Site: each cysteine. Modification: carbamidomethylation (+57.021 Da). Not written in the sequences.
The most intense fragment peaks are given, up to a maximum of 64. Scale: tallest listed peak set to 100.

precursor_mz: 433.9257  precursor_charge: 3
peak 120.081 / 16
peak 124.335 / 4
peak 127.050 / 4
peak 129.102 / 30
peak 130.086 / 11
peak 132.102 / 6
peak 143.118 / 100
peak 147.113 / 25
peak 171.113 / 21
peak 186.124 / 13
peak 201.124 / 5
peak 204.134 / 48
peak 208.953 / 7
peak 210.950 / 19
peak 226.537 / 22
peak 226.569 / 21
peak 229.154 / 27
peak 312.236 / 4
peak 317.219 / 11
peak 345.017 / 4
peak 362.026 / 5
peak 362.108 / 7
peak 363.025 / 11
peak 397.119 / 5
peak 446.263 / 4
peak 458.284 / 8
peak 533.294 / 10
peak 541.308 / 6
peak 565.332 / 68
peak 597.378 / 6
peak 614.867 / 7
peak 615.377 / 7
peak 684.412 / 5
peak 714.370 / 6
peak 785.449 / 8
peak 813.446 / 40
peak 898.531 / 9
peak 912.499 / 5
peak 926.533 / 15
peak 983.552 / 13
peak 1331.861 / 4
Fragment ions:
ion	m/z
y1 +K	147.113
y2 +G	204.134
y3 +I	317.219
y4 +E	446.263
y5 +S	533.294
y8^2 +RLI	458.284
y10^2 +VD	565.332
y11^2 +V	614.867
b2 +AV	171.113
b5 +VDR	541.308
b9	983.552
y1-H2O	129.102
y1-NH3	130.086
y2-H2O	186.124
y8-NH3	898.531
a2	143.118
int(IS)	201.124
Leading candidate: AVVDRLISEIGK, very high
Chemical formula: C57H102N16O18 | Theoretical neutral mass: 1298.7558 Da | Share of listed intensity explained: 60% | Protein: Methyl-accepting chemotaxis protein (CBS1_04290, A0ABX5QRQ1) | Order taken from the database: V3-D4

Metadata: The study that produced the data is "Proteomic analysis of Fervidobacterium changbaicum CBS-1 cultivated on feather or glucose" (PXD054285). Origin (species): Fervidobacterium changbaicum. Experimental condition: strain: CBS-1; genome: CP026721. The protein sample was treated with trypsin for digestion. Measurements were performed with Orbitrap Exploris 480 as the instrument.